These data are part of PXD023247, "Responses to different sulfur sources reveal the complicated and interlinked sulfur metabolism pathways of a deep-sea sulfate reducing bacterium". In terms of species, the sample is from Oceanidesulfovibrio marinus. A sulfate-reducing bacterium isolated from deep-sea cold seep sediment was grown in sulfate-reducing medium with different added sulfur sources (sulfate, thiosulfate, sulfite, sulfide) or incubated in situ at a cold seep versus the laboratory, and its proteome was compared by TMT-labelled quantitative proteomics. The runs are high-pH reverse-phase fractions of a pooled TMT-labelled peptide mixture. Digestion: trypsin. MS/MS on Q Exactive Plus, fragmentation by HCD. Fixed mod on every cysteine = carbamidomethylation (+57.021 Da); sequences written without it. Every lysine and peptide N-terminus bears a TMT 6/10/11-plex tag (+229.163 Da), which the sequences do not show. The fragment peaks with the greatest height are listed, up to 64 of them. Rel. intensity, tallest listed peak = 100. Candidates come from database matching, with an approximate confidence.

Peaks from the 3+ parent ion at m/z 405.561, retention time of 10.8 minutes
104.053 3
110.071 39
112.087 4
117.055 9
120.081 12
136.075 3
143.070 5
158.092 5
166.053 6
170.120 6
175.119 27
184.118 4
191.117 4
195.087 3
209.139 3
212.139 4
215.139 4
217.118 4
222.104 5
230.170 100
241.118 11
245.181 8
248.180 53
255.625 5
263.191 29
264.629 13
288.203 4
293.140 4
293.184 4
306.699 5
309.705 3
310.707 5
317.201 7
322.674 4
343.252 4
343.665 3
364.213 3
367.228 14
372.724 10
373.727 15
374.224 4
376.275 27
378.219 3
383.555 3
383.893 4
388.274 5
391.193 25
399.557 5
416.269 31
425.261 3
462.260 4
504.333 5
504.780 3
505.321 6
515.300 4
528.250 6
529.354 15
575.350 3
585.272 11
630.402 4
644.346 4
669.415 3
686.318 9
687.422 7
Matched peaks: tag ion 230.17, H immonium 110.07, b2 416.27, y1 175.12, y3 391.19, b3 529.35, y4(2+) 264.63, y5 585.27, y6 686.32, b1 317.20, b5 687.42, y4 528.25, precursor-H2O(3+) 399.56, y1-NH3 158.09, a2 388.27, y4-H2O(2+) 255.63, y5(2+) 293.14, b4 630.40, R-NH3 immonium 112.09, y6(2+) 343.67, b5-H2O 669.42
Rank 1: SVLTGHSER
Confidence in the match: secure
Mods: only the fixed ones; Theoretical neutral mass: 1213.6618 Da; Share of listed intensity explained: 51%; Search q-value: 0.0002; Measured neutral mass: 1213.661 Da